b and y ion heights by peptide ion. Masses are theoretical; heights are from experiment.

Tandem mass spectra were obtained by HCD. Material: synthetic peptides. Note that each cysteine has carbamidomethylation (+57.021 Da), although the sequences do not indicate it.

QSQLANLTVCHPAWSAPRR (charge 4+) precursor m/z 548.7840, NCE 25
175.119 | 3 y1,
216.098 | 14 b2,
344.156 | 7 b3,
359.862 | 3 y9³⁺,
413.205 | 7 y10³⁺,
446.228 | 10 y11³⁺,
470.759 | 31 y8²⁺,
479.910 | 34 y12³⁺,
517.605 | 41 y13³⁺,
539.289 | 31 y9²⁺,
555.619 | 62 y14³⁺,
579.298 | 97 y15³⁺,
616.993 | 41 y16³⁺,
619.304 | 62 y10²⁺,
659.679 | 10 y17³⁺,
668.838 | 66 y11²⁺,
688.690 | 10 y18³⁺,
719.362 | 100 y12²⁺,
775.904 | 17 y13²⁺,
832.926 | 17 y14²⁺,
868.444 | 17 y15²⁺

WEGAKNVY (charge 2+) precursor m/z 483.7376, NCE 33
182.081 | 100 y1,
316.129 | 14 b2,
523.287 | 9 y4,
651.346 | 45 y6,
686.326 | 10 b6,
780.389 | 20 y7,
785.394 | 10 b7

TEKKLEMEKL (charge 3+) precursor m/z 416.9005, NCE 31
132.102 | 100 y1,
231.098 | 33 b2,
260.197 | 62 y2,
389.239 | 14 y3,
487.287 | 11 b4,
509.802 | 33 y8²⁺,
520.280 | 24 y4,
559.300 | 17 b9²⁺,
649.323 | 42 y5,
762.407 | 24 y6,
890.502 | 26 y7,
989.497 | 12 b8

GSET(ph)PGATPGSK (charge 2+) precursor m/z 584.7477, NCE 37
145.061 | 12 b2,
147.113 | 10 y1,
234.145 | 11 y2,
291.166 | 10 y3,
357.693 | 22 y8²⁺,
388.219 | 100 y4,
489.267 | 21 y5,
560.304 | 9 y6,
617.325 | 31 y7,
714.378 | 69 y8

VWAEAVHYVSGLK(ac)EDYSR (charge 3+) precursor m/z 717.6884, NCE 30
175.119 | 4 y1,
262.151 | 2 y2,
286.155 | 24 b2,
357.192 | 3 b3,
397.203 | 1 b7²⁺,
420.198 | 6 y6²⁺,
425.214 | 10 y3,
476.740 | 3 y7²⁺,
478.735 | 3 b8²⁺,
540.241 | 8 y4,
548.767 | 1 y9²⁺,
669.284 | 23 y5,
748.362 | 25 y12²⁺,
793.399 | 4 b7,
797.897 | 5 y13²⁺,
833.415 | 9 y14²⁺,
839.389 | 19 y6,
897.936 | 15 y15²⁺,
933.455 | 100 y16²⁺,
952.473 | 4 y7,
956.462 | 6 b8,
1009.495 | 12 y8,
1026.495 | 28 y17²⁺,
1055.531 | 5 b9,
1096.527 | 24 y9,
1195.595 | 19 y10,
1199.584 | 4 b11,
1312.668 | 3 b12,
1358.659 | 16 y11,
1495.718 | 7 y12

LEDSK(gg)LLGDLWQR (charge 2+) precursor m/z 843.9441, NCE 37
175.119 | 27 y1,
243.134 | 17 b2,
303.178 | 12 y2,
358.161 | 16 b3,
445.193 | 11 b4,
489.257 | 17 y3,
602.341 | 67 y4,
717.368 | 12 y5,
774.389 | 91 y6,
887.473 | 100 y7,
1000.557 | 89 y8,
1242.695 | 7 y9,
1329.727 | 10 y10,
1444.754 | 9 y11

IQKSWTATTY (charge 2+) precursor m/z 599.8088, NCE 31
182.081 | 64 y1,
242.150 | 49 b2,
283.129 | 100 y2,
370.245 | 6 b3,
384.177 | 9 y3,
455.214 | 3 y4,
457.277 | 25 b4,
458.748 | 6 b8²⁺,
509.272 | 3 b9²⁺,
643.356 | 9 b5,
744.404 | 9 b6,
815.441 | 13 b7,
916.489 | 12 b8,
957.468 | 29 y8,
1017.536 | 4 b9,
1085.526 | 11 y9

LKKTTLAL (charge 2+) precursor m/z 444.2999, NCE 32
132.102 | 100 y1,
203.139 | 77 y2,
242.186 | 17 b2,
316.223 | 2 y3,
343.234 | 10 b6²⁺,
370.281 | 6 b3,
378.753 | 11 b7²⁺,
387.758 | 10 y7²⁺,
471.329 | 4 b4,
518.318 | 1 y5,
572.377 | 35 b5,
646.413 | 52 y6,
685.461 | 26 b6,
756.498 | 32 b7,
774.508 | 33 y7

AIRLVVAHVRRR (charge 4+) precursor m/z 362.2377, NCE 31
171.118 | 9 b3²⁺,
175.119 | 48 y1,
185.128 | 4 b2,
227.660 | 3 b4²⁺,
241.821 | 5 y5³⁺,
265.500 | 5 y6³⁺,
293.698 | 6 y4²⁺,
298.523 | 7 y7³⁺,
331.220 | 2 y2,
341.230 | 54 b3,
362.228 | 33 y5²⁺,
397.746 | 94 y6²⁺,
421.274 | 37 y10³⁺,
424.611 | 1 b11³⁺,
447.281 | 100 y7²⁺,
454.314 | 49 b4,
458.969 | 67 y11³⁺,
496.815 | 10 y8²⁺,
553.382 | 50 b5,
652.450 | 7 b6,
723.488 | 3 b7

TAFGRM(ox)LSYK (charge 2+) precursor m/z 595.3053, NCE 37
147.113 | 100 y1,
173.092 | 75 b2,
310.176 | 50 y2,
320.160 | 5 b3,
340.663 | 3 b6²⁺,
397.208 | 25 y3,
435.729 | 2 y7²⁺,
440.721 | 1 b8²⁺,
509.263 | 17 y8²⁺,
510.292 | 5 y4,
533.283 | 18 b5,
544.781 | 9 y9²⁺,
657.328 | 2 y5,
680.318 | 9 b6,
793.403 | 7 b7,
870.450 | 10 y7,
880.435 | 23 b8,
1017.519 | 13 y8,
1043.498 | 8 b9,
1088.556 | 2 y9